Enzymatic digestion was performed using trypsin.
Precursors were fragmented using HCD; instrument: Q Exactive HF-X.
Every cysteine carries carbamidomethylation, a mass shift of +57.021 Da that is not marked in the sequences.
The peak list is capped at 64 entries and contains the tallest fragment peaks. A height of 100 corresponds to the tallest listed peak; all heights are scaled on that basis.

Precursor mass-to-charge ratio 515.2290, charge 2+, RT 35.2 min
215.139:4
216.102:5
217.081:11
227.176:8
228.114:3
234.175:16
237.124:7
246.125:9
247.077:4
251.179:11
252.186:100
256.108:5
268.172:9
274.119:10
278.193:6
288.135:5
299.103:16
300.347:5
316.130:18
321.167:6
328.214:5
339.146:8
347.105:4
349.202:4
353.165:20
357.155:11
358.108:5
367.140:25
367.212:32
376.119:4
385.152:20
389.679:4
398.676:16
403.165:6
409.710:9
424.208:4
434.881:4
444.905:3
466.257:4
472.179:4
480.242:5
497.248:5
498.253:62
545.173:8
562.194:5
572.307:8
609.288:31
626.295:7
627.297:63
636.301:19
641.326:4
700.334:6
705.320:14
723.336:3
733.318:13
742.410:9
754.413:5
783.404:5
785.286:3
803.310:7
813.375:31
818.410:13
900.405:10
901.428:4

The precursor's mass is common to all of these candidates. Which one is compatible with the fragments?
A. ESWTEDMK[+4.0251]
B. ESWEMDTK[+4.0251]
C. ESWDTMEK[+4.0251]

B.

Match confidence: 99%
Fragment annotation: 252.186 y2, 367.212 y3, 498.253 y4, 627.297 y5, 813.375 y6, 900.405 y7, 217.081 b2, 403.165 b3, 234.175 y2-H2O, 349.202 y3-H2O, 480.242 y4-H2O, 609.288 y5-H2O, 398.676 y6-NH3^2, 385.152 b3-H2O, 246.125 int(SW-CO), 247.077 int(MD), 256.108 int(SW-H2O), 274.119 int(SW), 288.135 int(WE-CO), 316.130 int(WE), 358.108 int(EMD-H2O), 376.119 int(EMD), 562.194 int(WEMD)